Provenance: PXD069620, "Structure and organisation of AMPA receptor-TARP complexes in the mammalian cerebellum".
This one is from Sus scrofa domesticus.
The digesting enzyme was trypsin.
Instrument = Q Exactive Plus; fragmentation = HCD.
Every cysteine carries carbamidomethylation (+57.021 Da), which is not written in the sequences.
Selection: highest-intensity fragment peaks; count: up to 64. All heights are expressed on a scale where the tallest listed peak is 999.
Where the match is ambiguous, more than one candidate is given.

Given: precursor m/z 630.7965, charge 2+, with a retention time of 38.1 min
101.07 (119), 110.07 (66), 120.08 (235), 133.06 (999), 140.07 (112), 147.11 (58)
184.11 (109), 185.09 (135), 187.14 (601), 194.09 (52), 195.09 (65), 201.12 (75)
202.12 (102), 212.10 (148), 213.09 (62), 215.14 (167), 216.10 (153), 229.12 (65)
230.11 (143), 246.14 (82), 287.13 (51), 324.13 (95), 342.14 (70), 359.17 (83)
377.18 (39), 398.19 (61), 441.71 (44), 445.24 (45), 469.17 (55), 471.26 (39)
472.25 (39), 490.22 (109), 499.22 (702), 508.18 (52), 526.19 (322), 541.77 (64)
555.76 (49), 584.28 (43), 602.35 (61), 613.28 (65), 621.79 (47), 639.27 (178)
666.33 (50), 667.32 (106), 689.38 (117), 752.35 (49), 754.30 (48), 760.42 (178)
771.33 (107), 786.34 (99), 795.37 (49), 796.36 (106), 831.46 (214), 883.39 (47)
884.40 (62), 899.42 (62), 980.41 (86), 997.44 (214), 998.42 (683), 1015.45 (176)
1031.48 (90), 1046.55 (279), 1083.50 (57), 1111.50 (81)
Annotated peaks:
133.06  y1 +N
246.14  y2 +I
771.33  y7
884.40  y8 +I
1031.48  y9 +F
230.11  b2 +QT
377.18  b3 +F
1015.45  b9
229.12  y2-NH3
754.30  y7-NH3
212.10  b2-H2O
213.09  b2-NH3
359.17  b3-H2O
472.25  b4-H2O
666.33  b6-H2O
667.32  b6-NH3
795.37  b7-H2O
796.36  b7-NH3
398.19  b7-H2O++
883.39  b8-NH3
441.71  b8-H2O++
997.44  b9-H2O
998.42  b9-NH3
499.22  b9-H2O++
1111.50  b10-NH3
555.76  b10-H2O++
101.07  a1
202.12  a2
621.79  parent-H2O++
195.09  internal-GH
324.13  internal-GHE
469.17  internal-HESD
110.07  immonium H
120.08  immonium F
Assignment: QTFIGHESDIN - 0.99
Mods: none
Precursor error: +0.2 ppm
Bond coverage: 5 of 10
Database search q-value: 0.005
Termini: one end was not made by the enzyme